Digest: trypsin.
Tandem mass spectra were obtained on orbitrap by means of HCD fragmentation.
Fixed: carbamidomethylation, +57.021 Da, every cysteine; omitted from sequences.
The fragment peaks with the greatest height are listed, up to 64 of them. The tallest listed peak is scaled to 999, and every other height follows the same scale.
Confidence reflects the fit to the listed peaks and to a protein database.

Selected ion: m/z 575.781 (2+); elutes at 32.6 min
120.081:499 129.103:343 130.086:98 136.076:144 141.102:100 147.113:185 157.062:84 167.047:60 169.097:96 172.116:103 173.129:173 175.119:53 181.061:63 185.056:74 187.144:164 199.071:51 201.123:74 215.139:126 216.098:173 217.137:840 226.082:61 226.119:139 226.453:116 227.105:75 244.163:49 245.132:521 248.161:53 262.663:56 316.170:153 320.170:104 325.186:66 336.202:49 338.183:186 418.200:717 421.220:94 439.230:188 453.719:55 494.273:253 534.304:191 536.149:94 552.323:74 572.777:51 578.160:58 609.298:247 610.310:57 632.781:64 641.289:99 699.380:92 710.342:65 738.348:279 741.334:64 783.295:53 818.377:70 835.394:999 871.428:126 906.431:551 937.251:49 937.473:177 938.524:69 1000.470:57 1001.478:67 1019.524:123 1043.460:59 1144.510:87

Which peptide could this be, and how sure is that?
MLAPEDFTAR (confident, 99%)

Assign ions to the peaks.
{"y1+": 175.12, "y4+": 494.27, "y5+": 609.30, "y6+": 738.35, "y7+": 835.39, "y7++": 418.20, "y8+": 906.43, "y8++": 453.72, "y9+": 1019.52, "b2+": 245.13, "b3+": 316.17, "a2+": 217.14, "internal-AP-CO": 141.10, "internal-AP": 169.10, "internal-PE": 227.11, "imm. F": 120.08}

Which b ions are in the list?
b2 and b3.